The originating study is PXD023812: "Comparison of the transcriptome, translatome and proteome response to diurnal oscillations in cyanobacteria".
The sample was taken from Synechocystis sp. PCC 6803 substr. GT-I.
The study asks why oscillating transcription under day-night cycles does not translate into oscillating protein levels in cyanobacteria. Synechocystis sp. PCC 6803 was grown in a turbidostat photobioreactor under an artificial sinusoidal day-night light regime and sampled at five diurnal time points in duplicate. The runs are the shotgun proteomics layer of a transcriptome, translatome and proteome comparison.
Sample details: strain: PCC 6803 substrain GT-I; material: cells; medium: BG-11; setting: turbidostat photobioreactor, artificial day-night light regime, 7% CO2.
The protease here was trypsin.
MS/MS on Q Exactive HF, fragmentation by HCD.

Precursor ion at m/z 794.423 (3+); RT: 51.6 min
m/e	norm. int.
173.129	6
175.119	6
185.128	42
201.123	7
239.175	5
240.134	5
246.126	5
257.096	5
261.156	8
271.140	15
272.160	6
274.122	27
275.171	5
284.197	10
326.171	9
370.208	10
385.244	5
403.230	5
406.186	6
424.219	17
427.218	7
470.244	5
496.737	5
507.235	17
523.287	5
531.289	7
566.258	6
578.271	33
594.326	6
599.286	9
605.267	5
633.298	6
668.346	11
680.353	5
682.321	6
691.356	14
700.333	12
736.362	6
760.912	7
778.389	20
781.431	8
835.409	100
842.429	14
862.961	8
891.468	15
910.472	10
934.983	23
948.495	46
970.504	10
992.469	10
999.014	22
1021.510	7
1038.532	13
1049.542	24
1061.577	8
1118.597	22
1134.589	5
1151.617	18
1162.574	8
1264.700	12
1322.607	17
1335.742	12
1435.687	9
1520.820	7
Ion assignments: b2 (185.128), y2-NH3 (201.123), AVT internal (272.160), y3 (275.171), b3 (284.197), GQAL internal (370.208), b4 (385.244), y4 (403.230), y5 (531.289), y6 (668.346), y14^2+ (760.912), y7 (781.431), y16^2+ (862.961), y17^2+ (891.468), y8 (910.472), y18^2+ (934.983), y19^2+ (970.504), y20^2+ (999.014), y9-NH3 (1021.510), y9 (1038.532), y21^2+ (1049.542), y23^2+ (1134.589), y10 (1151.617), y11 (1264.700), y12 (1335.742), y14 (1520.820)
Proposed peptides:
* IAVTGASGGFGQALLQELHQQGAK	very strong
Formula: C104H169N31O33
Calculated mass: 2380.2499 Da
Matched intensity: 37%
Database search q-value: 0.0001
Protein match: Monoglucosyldiacylglycerol epimerase (MgdE, P74167)
Location: 185-208
Protein's organism: Synechocystis sp.
Neutral mass: 2380.247 Da
Further peaks fit a co-eluting peptide: IC[Carbamidomethyl]PVETPEGPNAGLIGSLATC[Carbamidomethyl]AR, charge 3, m/z 795.06; its peaks: y1 (175.119), b2 (274.122), y3 (406.186), b4 (470.244), y4 (507.235), y5 (578.271), b5 (599.286), y6 (691.356), b6 (700.333), y7 (778.389), y8 (835.409), y9 (948.495), y10 (1061.577), y11 (1118.597), b13 (1322.607), b14 (1435.687)